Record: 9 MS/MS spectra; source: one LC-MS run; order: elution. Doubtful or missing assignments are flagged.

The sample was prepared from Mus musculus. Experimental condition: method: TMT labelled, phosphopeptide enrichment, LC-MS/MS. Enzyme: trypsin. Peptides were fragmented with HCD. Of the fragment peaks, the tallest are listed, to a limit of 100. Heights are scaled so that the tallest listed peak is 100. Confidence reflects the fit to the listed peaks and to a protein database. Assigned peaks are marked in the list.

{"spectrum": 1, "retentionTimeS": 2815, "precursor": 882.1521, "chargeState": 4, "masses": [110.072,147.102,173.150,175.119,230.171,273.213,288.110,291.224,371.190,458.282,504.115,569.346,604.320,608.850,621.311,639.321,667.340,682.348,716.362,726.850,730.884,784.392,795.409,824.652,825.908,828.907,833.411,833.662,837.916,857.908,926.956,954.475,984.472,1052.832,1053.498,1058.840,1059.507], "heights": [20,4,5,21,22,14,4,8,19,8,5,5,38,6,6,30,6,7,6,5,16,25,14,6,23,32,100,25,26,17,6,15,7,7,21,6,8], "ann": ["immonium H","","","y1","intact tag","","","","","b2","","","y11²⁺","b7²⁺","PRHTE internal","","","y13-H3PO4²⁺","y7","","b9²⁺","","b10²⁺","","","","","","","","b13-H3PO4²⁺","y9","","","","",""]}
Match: (tmt)-IDASK(tmt)NEEDEGHS(ph)NSS(ph)PRHTEAAAAQR [0.70]; (tmt)-IDASK(tmt)NEEDEGHSNS(ph)S(ph)PRHTEAAAAQR [0.05]; (tmt)-IDAS(ph)K(tmt)NEEDEGHSNSS(ph)PRHTEAAAAQR [0.05]; another sequence or form [0.20]

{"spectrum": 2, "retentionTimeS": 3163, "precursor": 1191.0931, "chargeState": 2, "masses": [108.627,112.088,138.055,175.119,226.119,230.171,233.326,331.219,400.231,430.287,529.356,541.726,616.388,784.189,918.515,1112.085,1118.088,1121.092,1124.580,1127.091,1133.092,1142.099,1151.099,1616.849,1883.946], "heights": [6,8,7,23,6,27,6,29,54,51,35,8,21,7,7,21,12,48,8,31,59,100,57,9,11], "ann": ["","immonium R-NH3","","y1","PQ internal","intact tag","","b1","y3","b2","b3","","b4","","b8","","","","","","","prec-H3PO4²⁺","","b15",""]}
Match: (tmt)-TVVSSGSAAGEGEVRPST(ph)PQR [0.80]; (tmt)-TVVSSGSAAGEGEVRPS(ph)TPQR [0.10]

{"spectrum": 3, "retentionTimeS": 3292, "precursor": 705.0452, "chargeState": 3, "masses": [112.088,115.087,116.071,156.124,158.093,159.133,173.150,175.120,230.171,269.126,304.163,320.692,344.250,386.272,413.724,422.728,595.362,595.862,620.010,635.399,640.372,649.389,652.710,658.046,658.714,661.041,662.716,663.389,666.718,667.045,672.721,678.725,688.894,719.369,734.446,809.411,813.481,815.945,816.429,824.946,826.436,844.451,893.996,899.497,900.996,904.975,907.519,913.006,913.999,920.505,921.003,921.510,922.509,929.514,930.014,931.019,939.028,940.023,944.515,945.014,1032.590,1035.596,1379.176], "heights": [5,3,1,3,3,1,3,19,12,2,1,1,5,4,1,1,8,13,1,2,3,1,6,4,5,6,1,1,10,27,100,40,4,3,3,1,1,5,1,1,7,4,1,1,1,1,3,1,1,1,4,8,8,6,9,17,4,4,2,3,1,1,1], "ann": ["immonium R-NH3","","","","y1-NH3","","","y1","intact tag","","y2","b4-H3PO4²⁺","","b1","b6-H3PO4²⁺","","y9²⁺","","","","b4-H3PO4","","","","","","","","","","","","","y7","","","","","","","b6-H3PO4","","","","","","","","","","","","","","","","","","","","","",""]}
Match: (tmt)-RGQS(ph)ADK(tmt)LGLGTSER [0.90]
PTMs: a TMT 6/10/11-plex tag on the N-terminus, phosphorylation on S4 and a TMT 6/10/11-plex tag on K7; Bonds covered: 5 of 14

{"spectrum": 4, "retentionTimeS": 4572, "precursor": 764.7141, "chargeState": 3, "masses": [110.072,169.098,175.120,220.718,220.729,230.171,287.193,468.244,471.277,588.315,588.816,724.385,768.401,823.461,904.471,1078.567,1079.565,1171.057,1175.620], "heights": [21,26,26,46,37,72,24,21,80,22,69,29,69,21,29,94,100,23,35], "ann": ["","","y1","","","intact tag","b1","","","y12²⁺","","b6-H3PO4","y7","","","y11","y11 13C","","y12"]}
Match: (tmt)-GPS(ph)PSSPTPPPAAAPAEQAPR [0.45]; (tmt)-GPSPSS(ph)PTPPPAAAPAEQAPR [0.25]; (tmt)-GPSPS(ph)SPTPPPAAAPAEQAPR [0.10]; (tmt)-GPSPSSPT(ph)PPPAAAPAEQAPR [0.05]

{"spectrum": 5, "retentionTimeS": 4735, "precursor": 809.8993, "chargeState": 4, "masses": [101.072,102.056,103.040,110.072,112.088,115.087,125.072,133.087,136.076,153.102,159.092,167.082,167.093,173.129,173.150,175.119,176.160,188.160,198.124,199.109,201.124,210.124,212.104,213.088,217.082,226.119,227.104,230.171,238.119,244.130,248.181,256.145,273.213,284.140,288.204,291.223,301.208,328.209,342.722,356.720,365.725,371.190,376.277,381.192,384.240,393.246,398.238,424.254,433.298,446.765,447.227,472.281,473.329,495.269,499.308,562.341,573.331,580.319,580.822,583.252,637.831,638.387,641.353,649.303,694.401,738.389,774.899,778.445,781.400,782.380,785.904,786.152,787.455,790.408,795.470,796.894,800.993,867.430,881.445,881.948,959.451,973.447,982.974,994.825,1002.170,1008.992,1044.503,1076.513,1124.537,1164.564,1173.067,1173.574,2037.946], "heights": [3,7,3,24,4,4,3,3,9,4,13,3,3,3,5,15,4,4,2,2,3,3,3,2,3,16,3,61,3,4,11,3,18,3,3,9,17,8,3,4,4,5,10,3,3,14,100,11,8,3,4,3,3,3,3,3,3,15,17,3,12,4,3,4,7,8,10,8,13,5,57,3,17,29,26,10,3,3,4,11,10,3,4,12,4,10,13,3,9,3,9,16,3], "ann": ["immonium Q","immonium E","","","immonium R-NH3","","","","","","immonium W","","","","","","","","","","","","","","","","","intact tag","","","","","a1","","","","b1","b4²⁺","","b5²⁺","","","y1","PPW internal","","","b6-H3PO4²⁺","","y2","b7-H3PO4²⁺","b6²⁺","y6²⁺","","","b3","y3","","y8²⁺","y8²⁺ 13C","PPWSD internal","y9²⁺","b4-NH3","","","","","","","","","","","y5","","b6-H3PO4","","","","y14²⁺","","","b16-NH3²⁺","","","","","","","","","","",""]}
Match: (tmt)-APTRGT(ph)PPWSDGLTTDDSERPQEGK(tmt) [0.99]
PTMs: a TMT 6/10/11-plex tag on the N-terminus, phosphorylation on T6 and a TMT 6/10/11-plex tag on K25; Bonds covered: 13 of 24

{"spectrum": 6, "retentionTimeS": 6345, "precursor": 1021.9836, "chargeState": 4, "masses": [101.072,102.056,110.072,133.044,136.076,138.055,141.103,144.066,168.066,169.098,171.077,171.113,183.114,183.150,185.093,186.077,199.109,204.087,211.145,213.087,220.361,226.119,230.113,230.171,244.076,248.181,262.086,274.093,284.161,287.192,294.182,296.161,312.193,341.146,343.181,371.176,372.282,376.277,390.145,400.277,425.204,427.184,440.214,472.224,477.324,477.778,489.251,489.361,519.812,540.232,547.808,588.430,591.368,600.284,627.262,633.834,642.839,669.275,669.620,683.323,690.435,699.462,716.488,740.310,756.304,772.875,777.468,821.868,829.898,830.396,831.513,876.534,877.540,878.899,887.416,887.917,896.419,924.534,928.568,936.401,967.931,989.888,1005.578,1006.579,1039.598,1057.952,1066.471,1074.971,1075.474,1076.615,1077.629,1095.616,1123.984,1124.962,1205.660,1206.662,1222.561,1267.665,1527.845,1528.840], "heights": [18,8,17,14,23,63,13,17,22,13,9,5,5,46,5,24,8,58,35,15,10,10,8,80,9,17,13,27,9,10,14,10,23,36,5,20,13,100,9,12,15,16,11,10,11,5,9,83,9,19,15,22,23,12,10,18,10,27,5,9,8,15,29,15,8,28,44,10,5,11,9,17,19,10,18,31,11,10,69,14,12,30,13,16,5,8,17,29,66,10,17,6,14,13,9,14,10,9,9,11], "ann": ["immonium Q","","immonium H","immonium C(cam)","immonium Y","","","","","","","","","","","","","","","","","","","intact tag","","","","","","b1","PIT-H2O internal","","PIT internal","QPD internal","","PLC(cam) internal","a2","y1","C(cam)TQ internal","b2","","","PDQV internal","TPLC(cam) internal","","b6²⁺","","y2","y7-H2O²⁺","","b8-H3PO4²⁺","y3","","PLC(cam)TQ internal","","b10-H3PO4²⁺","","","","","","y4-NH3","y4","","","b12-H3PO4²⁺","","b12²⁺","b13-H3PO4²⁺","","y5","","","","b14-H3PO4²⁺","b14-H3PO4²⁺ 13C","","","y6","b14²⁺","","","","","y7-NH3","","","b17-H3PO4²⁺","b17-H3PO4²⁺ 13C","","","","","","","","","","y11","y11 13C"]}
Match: (tmt)-GIHNFRAS(ph)GDYDNDC(cam)TNPITPLC(cam)TQPDQVIK(tmt) [0.90]
PTMs: a TMT 6/10/11-plex tag on the N-terminus, phosphorylation on S8, carbamidomethylation on C15, carbamidomethylation on C23 and a TMT 6/10/11-plex tag on K31; Bonds covered: 12 of 30

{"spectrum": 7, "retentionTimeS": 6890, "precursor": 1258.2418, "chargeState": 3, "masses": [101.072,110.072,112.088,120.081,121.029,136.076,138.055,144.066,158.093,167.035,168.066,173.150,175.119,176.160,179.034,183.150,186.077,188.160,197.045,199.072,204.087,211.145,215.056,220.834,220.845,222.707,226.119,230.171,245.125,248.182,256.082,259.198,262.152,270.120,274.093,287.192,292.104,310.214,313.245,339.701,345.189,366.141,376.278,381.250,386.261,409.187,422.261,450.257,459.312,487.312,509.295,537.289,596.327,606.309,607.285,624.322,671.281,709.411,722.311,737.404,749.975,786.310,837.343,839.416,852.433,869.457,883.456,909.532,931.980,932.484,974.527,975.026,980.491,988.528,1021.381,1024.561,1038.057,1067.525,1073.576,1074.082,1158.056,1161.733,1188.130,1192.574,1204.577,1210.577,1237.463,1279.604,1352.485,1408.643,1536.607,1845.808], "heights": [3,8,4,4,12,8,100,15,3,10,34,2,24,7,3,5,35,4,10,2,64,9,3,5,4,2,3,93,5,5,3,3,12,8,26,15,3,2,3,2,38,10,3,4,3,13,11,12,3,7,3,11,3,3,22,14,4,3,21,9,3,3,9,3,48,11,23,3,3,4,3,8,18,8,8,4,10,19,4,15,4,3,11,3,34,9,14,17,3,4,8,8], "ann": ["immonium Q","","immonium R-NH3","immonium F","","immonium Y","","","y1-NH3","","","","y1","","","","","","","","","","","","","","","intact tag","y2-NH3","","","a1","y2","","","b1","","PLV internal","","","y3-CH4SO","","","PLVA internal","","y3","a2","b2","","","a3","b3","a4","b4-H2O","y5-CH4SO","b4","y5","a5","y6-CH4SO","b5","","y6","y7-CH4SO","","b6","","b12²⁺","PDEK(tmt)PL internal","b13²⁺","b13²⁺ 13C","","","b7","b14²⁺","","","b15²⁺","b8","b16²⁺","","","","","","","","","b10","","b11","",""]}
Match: (tmt)-GYSSLDQSPDEK(tmt)PLVALDTDS(ph)DDDFDM(ox)SR [0.55]; (tmt)-GYSSLDQSPDEK(tmt)PLVALDT(ph)DSDDDFDM(ox)SR [0.40]

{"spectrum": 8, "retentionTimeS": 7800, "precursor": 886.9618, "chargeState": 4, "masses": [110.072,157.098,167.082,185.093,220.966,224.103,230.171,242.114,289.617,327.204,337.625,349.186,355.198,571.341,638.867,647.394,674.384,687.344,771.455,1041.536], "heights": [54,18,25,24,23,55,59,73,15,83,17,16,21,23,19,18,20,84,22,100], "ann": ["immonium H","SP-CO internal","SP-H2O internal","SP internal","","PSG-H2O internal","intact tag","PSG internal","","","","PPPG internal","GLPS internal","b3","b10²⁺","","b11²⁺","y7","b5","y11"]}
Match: (tmt)-LNNLSPASHLASSS(ph)PPPGLPSGLPSGLPSGSPSR [0.35]; (tmt)-LNNLSPASHLASSSPPPGLPS(ph)GLPSGLPSGSPSR [0.10]; (tmt)-LNNLSPASHLASS(ph)SPPPGLPSGLPSGLPSGSPSR [0.05]; (tmt)-LNNLSPASHLAS(ph)SSPPPGLPSGLPSGLPSGSPSR [0.05]; another sequence or form [0.45]

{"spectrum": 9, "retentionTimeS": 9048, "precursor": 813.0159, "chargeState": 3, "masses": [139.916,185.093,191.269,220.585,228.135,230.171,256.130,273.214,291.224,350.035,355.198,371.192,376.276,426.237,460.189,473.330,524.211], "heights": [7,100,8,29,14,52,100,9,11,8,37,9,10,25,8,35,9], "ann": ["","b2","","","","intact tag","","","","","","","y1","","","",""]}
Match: (ac)-AATVGDGSGTEEAC(cam)RNM(ox)ES(ph)K(tmt) [0.40]; (ac)-AATVGDGS(ph)GTEEAC(cam)RNM(ox)ESK(tmt) [0.10]; (ac)-AATVGDGSGT(ph)EEAC(cam)RNM(ox)ESK(tmt) [0.05]; (ac)-AAT(ph)VGDGSGTEEAC(cam)RNM(ox)ESK(tmt) [0.05]; another sequence or form [0.40]